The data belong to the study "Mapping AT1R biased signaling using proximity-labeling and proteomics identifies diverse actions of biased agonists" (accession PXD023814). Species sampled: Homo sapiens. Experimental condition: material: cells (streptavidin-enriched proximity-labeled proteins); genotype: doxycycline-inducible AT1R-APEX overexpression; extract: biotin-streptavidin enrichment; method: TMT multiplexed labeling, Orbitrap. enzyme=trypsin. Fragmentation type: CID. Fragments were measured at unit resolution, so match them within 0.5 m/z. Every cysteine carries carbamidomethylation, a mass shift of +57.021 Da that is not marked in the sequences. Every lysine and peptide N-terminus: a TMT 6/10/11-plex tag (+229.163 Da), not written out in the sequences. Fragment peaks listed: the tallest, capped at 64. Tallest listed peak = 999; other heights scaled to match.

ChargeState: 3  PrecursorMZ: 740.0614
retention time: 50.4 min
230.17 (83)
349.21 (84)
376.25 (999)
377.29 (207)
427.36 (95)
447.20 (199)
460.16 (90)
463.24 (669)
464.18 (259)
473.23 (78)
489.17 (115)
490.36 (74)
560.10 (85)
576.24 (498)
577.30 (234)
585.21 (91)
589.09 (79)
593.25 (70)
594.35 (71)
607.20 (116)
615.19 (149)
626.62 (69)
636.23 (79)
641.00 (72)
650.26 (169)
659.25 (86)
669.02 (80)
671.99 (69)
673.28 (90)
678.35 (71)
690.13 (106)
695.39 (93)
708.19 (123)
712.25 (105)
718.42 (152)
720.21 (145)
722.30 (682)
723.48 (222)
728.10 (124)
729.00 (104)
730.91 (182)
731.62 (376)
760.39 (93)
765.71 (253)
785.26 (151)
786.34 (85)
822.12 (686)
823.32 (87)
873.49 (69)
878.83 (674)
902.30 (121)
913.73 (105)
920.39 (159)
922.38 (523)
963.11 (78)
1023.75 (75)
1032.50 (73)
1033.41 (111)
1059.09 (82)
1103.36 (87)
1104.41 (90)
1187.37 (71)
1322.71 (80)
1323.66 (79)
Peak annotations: 376.25 [y1], 377.29 [y1 13C], 460.16 [y6^2+], 463.24 [y2], 464.18 [y2 13C], 473.23 [b6^2+], 576.24 [y3], 577.30 [y3 13C], 589.09 [b3], 650.26 [b9^2+], 708.19 [b10^2+ or y10-H2O^2+], 765.71 [b11^2+], 785.26 [b5], 786.34 [b5 13C], 822.12 [b12^2+], 878.83 [b13^2+], 922.38 [b14^2+], 1032.50 [y7]
Matches:
1. DEDPVCLQLDDILSK, probability 0.99
Modified residues: only the fixed ones; Monoisotopic mass: 2217.1604 Da; Error: +0.9 ppm; Bonds covered: 9 of 14; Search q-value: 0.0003; Taxon: Homo sapiens; Residues whose order the peaks leave open: D1-D3, P4-V5, L7-Q8